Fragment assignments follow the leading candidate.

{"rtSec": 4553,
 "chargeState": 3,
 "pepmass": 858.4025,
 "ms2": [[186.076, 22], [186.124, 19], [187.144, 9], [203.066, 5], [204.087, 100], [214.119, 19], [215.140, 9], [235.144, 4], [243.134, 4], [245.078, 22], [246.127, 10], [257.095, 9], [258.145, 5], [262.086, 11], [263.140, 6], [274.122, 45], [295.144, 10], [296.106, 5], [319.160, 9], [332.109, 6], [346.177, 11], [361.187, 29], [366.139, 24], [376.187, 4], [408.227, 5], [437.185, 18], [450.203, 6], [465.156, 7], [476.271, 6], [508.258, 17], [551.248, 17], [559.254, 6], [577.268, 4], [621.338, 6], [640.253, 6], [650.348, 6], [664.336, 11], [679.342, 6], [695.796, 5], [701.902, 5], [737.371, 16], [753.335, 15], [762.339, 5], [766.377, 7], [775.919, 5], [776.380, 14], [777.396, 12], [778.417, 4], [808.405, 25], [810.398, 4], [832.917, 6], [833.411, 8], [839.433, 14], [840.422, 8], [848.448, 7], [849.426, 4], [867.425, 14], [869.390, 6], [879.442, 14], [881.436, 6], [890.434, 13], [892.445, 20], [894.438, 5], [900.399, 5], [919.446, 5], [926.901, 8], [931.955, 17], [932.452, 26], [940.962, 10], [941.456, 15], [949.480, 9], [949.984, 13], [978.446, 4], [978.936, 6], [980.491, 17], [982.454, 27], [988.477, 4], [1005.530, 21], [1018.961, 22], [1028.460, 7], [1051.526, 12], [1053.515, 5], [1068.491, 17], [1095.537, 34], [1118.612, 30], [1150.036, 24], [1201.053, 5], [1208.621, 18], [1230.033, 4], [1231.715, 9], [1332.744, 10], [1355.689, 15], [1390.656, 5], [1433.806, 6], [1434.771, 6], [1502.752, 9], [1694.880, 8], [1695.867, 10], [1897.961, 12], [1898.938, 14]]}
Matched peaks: 186.076 HexNAc-H2O oxonium, 204.087 HexNAc oxonium, 262.086 b2, 319.160 y3, 346.177 int ITM, 366.139 HexHexNAc oxonium, 450.203 y4, 551.248 y5, 559.254 b5-H2O, 577.268 b5, 664.336 y6, 892.445 y8, 949.480 Y1++, 949.984 Y1++ isotope, 1005.530 y9, 1118.612 y10, 1231.715 y11, 1332.744 y12, 1433.806 y13, 1694.880 Y0, 1897.961 Y1
Match: M[Oxidation]NTTILLDIITMGDK carrying about 876 Da of N-glycan of unsettled composition, taking the precursor as the M+2 isotope peak - good

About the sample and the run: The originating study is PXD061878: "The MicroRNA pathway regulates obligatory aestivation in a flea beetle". Sample: Psylliodes chrysocephalus. Sample conditions: material: whole body, adult females (pool of 4). Proteolysis: trypsin. Instrument = Q Exactive; fragmentation = HCD.